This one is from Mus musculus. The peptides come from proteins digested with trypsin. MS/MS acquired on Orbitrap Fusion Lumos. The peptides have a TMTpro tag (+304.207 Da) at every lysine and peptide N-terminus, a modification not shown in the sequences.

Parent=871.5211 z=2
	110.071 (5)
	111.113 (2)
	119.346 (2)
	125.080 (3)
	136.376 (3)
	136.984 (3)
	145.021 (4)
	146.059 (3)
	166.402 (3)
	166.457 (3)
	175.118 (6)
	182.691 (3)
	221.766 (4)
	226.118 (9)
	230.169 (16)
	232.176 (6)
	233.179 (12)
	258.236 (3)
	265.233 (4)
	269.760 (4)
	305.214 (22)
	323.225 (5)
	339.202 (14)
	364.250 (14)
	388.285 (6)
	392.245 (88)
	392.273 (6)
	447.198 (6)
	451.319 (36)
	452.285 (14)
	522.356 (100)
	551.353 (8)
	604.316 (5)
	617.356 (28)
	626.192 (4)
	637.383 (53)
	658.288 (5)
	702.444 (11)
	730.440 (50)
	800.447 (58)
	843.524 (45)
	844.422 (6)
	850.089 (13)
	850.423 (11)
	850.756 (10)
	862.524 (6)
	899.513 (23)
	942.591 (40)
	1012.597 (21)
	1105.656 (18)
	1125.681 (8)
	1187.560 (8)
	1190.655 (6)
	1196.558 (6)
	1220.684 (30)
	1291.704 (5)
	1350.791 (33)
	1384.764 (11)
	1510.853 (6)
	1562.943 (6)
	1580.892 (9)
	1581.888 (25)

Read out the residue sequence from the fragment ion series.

A precursor at m/z 871.5211 with charge 2+ means a neutral mass of 1741.028 Da.

The y series goes from the C-terminus, and its starting value is water plus a proton (19.018):
y1 451.319: +432.301 = K(+304.21)
y2 522.356: +71.037 = A
y3 637.383: +115.027 = D
y4 800.447: +163.064 = Y
y5 899.513: +99.066 = V
y6 1012.597: +113.084 = L/I
y7 1125.681: +113.084 = L/I
y9 1350.791: +225.110 = a gap (could be P + Q, in either order)
Step from the last y ion to MH+: 391.24 = S with the terminal +304.21

The b-ion series, read from the N-terminus, with a start of 1.007 (one proton):
b1 392.245: +391.238 = S with the terminal +304.21
b3 617.356: +225.111 = a gap (could be P + Q, in either order)
b4 730.440: +113.084 = L/I
b5 843.524: +113.084 = L/I
b6 942.591: +99.067 = V
b7 1105.656: +163.065 = Y
b8 1220.684: +115.028 = D
From the last b ion to the whole peptide (MH+, less water): 503.34 = a gap (could be A + K(+304.21), in either order)

Combined: S<gap 225.111>LLVYDAK. These steps give only the mass of each gap. Each L may be isoleucine.

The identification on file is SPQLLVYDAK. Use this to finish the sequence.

PQ weighs 225.111, for the gap of 225.111.
Peptide mass: 1741.027 Da (calculated).

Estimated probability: 99%
Interpreted peaks: {"522.36": "y2", "392.25": "b1", "800.45": "y4", "637.38": "y3", "730.44": "b4", "843.52": "b5", "942.59": "b6", "451.32": "y1", "1350.79": "y9", "1220.68": "b8", "617.36": "b3", "899.51": "y5", "305.21": "intact tag", "1012.60": "y6", "1105.66": "b7", "364.25": "a1", "452.29": "internal PQLL", "339.20": "internal PQL", "702.44": "a4", "226.12": "internal PQ", "1125.68": "y7", "551.35": "internal PQLLV"}